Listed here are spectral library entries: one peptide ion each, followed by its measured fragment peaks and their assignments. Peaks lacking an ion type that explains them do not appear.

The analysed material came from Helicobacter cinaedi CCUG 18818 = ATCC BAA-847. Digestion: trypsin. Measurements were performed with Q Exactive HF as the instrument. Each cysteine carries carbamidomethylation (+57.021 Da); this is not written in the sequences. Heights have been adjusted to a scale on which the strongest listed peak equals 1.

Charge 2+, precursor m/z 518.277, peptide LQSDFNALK
#1 120.081 : 0.60 = imm(F)
#2 129.102 : 1.00 = y_1-18
#3 130.086 : 0.25 = y_1-17
#4 147.113 : 0.41 = y_1
#5 225.122 : 0.24 = b_2-17
#6 242.150 : 0.18 = b_2
#7 260.197 : 0.15 = y_2
#8 445.278 : 0.11 = y_4
#9 452.731 : 0.12 = y_8-18^2+
#10 592.350 : 0.17 = y_5
#11 794.404 : 0.54 = y_7
#12 905.439 : 0.18 = y_8-17
Chance of being right: 99%

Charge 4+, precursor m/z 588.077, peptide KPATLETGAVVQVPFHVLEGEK
#1 101.071 : 0.05 = imm(Q)
#2 102.055 : 0.09 = imm(E)
#3 110.072 : 0.10 = imm(H)
#4 120.081 : 0.09 = imm(F)
#5 129.102 : 0.24 = y_1-18
#6 130.087 : 0.06 = y_1-17
#7 143.118 : 0.09 = internal-AV-28
#8 147.113 : 0.11 = y_1
#9 159.077 : 0.08 = internal-TG
#10 171.113 : 0.05 = internal-AV
#11 171.149 : 0.14 = internal-VV-28
#12 199.145 : 0.06 = internal-VV
#13 200.139 : 0.23 = internal-VQ-28
#14 215.139 : 0.05 = internal-TL
#15 228.134 : 0.68 = internal-VQ
#16 230.115 : 0.07 = internal-TGA
#17 270.145 : 0.09 = internal-PAT
#18 327.203 : 0.27 = internal-VVQ
#19 333.177 : 0.10 = y_3
#20 382.187 : 0.06 = internal-PFH
#21 390.717 : 0.05 = b_8-18^2+
#22 398.238 : 0.08 = b_4
#23 406.217 : 0.10 = y_7^2+
#24 462.222 : 0.05 = y_4
#25 481.255 : 0.11 = internal-VPFH
#26 493.312 : 0.05 = b_5-18
#27 511.324 : 0.16 = b_5
#28 512.270 : 0.06 = internal-PATLE
#29 528.279 : 0.39 = y_9^2+
#30 575.306 : 0.16 = y_5
#31 577.814 : 0.16 = y_10^2+
#32 594.343 : 0.09 = internal-PFHVL
#33 632.839 : 0.06 = y_11-18^2+
#34 633.331 : 0.20 = y_11-17^2+
#35 640.368 : 0.20 = b_6
#36 674.366 : 0.15 = y_6
#37 691.380 : 0.11 = y_12^2+
#38 691.881 : 0.12 = y_12^2+ 13C
#39 723.382 : 0.14 = internal-PFHVLE
#40 741.411 : 0.11 = b_7
#41 780.423 : 0.08 = b_8-18
#42 798.435 : 0.21 = b_8
#43 811.431 : 0.22 = y_7
#44 851.462 : 0.11 = b_9-18
#45 869.474 : 0.40 = b_9
#46 950.526 : 0.06 = b_10-18
#47 958.506 : 0.12 = y_8
#48 968.538 : 0.15 = b_10
#49 1055.553 : 1.00 = y_9
#50 1154.620 : 0.17 = y_10
#51 1265.645 : 0.05 = y_11-17
Chance of being right: 95%

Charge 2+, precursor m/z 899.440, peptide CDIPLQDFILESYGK
#1 120.081 : 0.03 = imm(F)
#2 129.102 : 0.03 = y_1-18
#3 133.043 : 0.07 = a_1
#4 136.076 : 0.04 = imm(Y)
#5 147.113 : 0.02 = y_1
#6 183.149 : 0.16 = internal-IP-28
#7 186.123 : 0.02 = y_2-18
#8 204.134 : 0.08 = y_2
#9 211.144 : 0.10 = internal-IP
#10 235.108 : 0.06 = internal-DF-28
#11 242.149 : 0.02 = internal-LQ
#12 243.134 : 0.03 = internal-LE
#13 244.092 : 0.02 = internal-QD
#14 248.070 : 0.08 = a_2
#15 258.054 : 0.04 = b_2-18
#16 263.103 : 0.04 = internal-DF
#17 276.065 : 1.00 = b_2
#18 339.202 : 0.15 = internal-PLQ
#19 361.153 : 0.17 = a_3
#20 367.197 : 0.07 = y_3
#21 371.138 : 0.03 = b_3-18
#22 376.186 : 0.04 = internal-DFI
#23 389.148 : 0.27 = b_3
#24 391.159 : 0.03 = internal-QDF
#25 454.230 : 0.28 = y_4
#26 486.204 : 0.03 = b_4
#27 489.271 : 0.02 = internal-DFIL
#28 504.243 : 0.03 = internal-LQDF
#29 565.261 : 0.04 = y_5-18
#30 583.273 : 0.12 = y_5
#31 600.304 : 0.02 = y_10^2+
#32 601.298 : 0.12 = internal-PLQDF
#33 696.356 : 0.19 = y_6
#34 705.368 : 0.07 = y_12^2+
#35 714.381 : 0.09 = internal-PLQDFI
#36 809.441 : 0.08 = y_7
#37 956.507 : 0.14 = y_8
#38 1071.535 : 0.12 = y_9
#39 1182.571 : 0.06 = y_10-17
#40 1199.591 : 0.11 = y_10
#41 1312.687 : 0.07 = y_11
#42 1391.712 : 0.02 = y_12-18
#43 1409.731 : 0.34 = y_12
Chance of being right: 99%